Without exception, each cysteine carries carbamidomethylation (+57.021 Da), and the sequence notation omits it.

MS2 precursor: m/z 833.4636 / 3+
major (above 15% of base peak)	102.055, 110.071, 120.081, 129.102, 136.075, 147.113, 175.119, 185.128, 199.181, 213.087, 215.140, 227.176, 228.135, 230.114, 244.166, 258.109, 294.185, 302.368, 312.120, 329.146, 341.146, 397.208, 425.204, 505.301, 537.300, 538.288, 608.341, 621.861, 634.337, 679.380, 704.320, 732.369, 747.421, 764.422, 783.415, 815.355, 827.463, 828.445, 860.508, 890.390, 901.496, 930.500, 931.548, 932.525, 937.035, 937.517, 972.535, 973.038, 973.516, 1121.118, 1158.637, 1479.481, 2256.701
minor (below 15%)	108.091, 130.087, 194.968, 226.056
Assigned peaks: 147.113: y1; 505.301: y5; 634.337: y6; 747.421: y7; 860.508: y8; 931.548: y9; 901.496: y17(2+); 937.035: y18(2+); 972.535: y19(2+); 1121.118: y22(2+); 258.109: b2; 329.146: b3; 129.102: y1-H2O; 130.087: y1-NH3; 312.120: b3-NH3; 425.204: b4-NH3; 537.300: b5-H2O; 538.288: b5-NH3; 608.341: b6-H2O; 679.380: b7-H2O; 230.114: a2; 827.463: prec-H2O(3+); 102.055: Imm-E; 973.038: y19(2+)+i
Best match: QEALLAAISEKDANIALLELSASK
Reliability: 99%
Calculated monoisotopic mass: 2497.3639 Da
Mass error: +2.0 ppm
Intensity explained: 45%
Backbone bonds with an ion: 11 of 23
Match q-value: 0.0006
Precursor neutral mass: 2497.369 Da

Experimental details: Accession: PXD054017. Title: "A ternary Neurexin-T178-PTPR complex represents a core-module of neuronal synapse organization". The study covers Mus musculus and Rattus norvegicus. Sample conditions: material: brain membrane fraction; treatment: none (input membranes); method: Q Exactive HF-X, HCD top25. Digestion enzyme: trypsin. Acquired with HCD fragmentation.